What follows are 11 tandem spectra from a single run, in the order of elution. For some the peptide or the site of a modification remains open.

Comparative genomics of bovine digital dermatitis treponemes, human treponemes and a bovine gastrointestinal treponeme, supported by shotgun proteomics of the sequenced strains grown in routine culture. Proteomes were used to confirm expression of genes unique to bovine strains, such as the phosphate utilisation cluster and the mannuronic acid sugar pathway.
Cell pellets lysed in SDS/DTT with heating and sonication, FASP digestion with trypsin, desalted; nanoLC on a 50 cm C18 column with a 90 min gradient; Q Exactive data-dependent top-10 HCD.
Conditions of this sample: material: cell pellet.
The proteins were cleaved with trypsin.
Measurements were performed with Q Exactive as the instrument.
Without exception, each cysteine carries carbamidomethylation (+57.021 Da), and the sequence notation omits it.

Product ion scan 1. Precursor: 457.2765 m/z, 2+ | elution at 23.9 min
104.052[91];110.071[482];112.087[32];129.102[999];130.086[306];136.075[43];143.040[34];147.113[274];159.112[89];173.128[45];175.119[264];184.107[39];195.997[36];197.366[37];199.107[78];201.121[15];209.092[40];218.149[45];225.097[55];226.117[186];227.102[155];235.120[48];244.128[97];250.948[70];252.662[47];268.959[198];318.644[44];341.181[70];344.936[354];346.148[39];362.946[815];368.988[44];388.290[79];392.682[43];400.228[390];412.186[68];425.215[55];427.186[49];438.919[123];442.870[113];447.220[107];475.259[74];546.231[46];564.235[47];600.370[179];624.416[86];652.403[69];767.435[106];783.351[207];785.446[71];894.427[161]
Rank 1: none found

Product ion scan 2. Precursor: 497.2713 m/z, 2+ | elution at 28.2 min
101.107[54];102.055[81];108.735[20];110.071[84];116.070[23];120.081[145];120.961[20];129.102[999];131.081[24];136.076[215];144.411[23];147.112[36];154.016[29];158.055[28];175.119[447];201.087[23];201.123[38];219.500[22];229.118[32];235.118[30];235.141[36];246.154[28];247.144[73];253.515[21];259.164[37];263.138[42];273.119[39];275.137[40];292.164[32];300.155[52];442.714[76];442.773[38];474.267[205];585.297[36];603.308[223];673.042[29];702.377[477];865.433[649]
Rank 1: KYDIDAIR, probability 0.65 / something else, probability 0.35
Fragment matches: a1 at 101.107, imm Y at 136.076, y1 at 175.119, internal-DI-CO at 201.123, internal-DI at 229.118, b2-NH3 at 275.137, b2 at 292.164, internal-IDA at 300.155, y4 at 474.267, y6 at 702.377, y7 at 865.433

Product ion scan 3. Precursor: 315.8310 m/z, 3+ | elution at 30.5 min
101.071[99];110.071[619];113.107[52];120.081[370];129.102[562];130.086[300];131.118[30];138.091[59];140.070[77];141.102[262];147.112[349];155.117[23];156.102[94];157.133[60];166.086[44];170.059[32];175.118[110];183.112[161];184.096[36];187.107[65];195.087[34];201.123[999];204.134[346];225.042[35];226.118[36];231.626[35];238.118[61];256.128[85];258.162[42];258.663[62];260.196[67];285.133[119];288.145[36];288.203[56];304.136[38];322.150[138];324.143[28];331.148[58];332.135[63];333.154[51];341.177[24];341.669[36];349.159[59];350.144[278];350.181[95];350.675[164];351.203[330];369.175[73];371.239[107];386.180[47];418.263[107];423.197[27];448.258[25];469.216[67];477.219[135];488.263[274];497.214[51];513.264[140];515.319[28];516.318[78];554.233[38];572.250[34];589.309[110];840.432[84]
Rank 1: DLQTHFGK, probability 0.90
Fragment matches: imm Q at 101.071, imm H at 110.071, imm F at 120.081, y1-H2O at 129.102, y1-NH3 at 130.086, y1 at 147.112, y2-NH3 at 187.107, a2 at 201.123, y2 at 204.134, internal-HF at 285.133, y6-H2O²⁺ at 350.181, y6-NH3²⁺ at 350.675, y3 at 351.203, internal-THF at 386.180, y4 at 488.263, y5 at 589.309

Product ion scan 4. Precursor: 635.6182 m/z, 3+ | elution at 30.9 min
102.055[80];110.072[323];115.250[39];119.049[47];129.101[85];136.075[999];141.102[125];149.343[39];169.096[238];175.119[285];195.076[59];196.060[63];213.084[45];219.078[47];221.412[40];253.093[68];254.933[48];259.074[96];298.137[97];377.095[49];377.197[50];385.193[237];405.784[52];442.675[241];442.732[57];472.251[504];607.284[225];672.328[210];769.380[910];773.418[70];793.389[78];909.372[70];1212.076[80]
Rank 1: HYQETAEGGYPAEPAER, probability 0.90
Fragment matches: imm E at 102.055, imm H at 110.072, imm Y at 136.075, internal-PA-CO at 141.102, internal-PA at 169.096, y1 at 175.119, internal-PAE at 298.137, y7²⁺ at 385.193, y4 at 472.251, y6 at 672.328, y7 at 769.380

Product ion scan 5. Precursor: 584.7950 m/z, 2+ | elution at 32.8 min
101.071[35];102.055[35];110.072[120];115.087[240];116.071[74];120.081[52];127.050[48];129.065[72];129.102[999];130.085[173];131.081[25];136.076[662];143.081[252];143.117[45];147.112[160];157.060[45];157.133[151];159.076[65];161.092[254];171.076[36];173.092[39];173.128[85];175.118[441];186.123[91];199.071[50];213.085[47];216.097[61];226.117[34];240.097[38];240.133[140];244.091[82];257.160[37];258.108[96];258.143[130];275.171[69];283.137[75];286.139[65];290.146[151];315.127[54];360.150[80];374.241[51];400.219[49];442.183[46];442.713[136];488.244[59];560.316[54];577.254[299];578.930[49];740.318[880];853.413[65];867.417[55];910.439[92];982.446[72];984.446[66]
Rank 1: no confident match

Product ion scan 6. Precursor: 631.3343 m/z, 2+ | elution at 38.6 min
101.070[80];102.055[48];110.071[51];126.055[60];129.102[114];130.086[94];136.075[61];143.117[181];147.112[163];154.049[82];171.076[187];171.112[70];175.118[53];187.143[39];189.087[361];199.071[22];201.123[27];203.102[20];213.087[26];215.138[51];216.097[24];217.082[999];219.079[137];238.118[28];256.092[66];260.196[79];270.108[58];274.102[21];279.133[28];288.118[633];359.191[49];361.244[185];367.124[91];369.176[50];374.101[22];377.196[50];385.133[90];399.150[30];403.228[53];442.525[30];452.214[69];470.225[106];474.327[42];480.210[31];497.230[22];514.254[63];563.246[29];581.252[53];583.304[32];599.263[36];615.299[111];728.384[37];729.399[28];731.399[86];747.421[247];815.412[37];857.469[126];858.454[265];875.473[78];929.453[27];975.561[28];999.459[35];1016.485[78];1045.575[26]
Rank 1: unknown

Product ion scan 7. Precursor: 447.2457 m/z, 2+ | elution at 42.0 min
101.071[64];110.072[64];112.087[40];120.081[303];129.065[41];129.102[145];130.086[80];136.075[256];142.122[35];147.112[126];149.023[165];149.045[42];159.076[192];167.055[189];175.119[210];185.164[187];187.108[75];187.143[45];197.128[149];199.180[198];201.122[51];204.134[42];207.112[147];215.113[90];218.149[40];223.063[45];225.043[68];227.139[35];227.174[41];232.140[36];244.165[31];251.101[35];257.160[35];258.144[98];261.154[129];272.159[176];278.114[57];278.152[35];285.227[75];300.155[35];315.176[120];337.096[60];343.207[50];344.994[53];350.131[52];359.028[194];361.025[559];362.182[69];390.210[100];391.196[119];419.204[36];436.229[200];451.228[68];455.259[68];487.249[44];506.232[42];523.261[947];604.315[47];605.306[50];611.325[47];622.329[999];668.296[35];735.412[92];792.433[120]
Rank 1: GTLVAYNR, probability 0.55 / something else, probability 0.45
Fragment matches: imm R-NH3 at 112.087, imm Y at 136.075, b2 at 159.076, y1 at 175.119, a3 at 244.165, b3 at 272.159, y4-NH3 at 506.232, y4 at 523.261, y5-NH3 at 605.306, y5 at 622.329, y6 at 735.412

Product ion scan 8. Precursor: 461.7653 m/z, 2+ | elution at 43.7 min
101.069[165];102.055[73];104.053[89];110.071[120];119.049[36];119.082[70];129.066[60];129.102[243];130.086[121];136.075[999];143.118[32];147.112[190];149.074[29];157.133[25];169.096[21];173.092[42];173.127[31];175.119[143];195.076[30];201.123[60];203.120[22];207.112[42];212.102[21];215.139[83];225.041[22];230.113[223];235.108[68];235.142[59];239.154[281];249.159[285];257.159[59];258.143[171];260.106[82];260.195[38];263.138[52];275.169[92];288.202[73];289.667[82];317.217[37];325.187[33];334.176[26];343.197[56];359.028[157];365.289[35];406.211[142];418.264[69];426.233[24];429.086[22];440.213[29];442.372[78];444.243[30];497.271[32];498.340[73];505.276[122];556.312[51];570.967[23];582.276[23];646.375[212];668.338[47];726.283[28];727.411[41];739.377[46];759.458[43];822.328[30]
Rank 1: unknown
A peptide near this m/z would explain some peaks: TQLTAQAYVMQK (3+, m/z 461.24): y1 at 147.112, b2 at 230.113, y2 at 275.169, b3 at 343.197, y3 at 406.211, b4 at 444.243, y4 at 505.276, y6 at 739.377

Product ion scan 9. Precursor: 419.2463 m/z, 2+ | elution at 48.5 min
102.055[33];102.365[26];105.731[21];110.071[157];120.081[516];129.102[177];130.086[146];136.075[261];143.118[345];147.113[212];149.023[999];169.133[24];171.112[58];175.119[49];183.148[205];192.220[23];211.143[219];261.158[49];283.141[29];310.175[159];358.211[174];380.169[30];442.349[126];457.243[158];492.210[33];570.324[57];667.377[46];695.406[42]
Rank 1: AVPLFYK, probability 0.95
Fragment matches: imm F at 120.081, y1-H2O at 129.102, y1-NH3 at 130.086, imm Y at 136.075, a2 at 143.118, y1 at 147.113, b2 at 171.112, internal-PL-CO at 183.148, internal-PL at 211.143, internal-LF at 261.158, y2 at 310.175, internal-PLF at 358.211, y3 at 457.243, y4 at 570.324, y5 at 667.377

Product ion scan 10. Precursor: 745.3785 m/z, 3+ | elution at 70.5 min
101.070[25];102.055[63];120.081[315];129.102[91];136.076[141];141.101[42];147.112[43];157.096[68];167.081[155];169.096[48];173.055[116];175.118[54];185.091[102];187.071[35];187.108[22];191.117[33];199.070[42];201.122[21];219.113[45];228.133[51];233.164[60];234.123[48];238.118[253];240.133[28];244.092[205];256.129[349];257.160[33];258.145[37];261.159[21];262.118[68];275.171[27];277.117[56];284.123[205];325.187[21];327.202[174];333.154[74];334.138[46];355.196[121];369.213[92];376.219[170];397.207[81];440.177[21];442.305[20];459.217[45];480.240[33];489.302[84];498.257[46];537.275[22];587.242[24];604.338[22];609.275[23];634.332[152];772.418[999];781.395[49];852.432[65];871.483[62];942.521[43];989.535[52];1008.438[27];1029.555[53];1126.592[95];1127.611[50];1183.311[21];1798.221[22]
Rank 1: no peptide assigned
A peptide near this m/z would explain some peaks: DGAVNFAFEGVPSAVPADITQK (3+, m/z 745.04): y1 at 147.112, b2 at 173.055, b3 at 244.092, y2 at 275.171, y3 at 376.219, y4 at 489.302, y7 at 772.418, y8 at 871.483, y9 at 942.521, b10 at 1008.438, y10 at 1029.555

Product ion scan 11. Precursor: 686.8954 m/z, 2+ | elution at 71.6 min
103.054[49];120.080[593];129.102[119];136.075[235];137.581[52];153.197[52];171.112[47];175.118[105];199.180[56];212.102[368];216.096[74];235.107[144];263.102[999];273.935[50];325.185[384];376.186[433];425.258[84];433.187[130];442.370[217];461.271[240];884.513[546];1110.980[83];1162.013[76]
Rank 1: FDLIPNLVNTVK, probability 0.85 / something else, probability 0.15
Fragment matches: imm F at 120.080, y1-H2O at 129.102, internal-PN at 212.102, internal-NT at 216.096, a2 at 235.107, b2 at 263.102, internal-IPN at 325.185, b3 at 376.186, y4 at 461.271, y8 at 884.513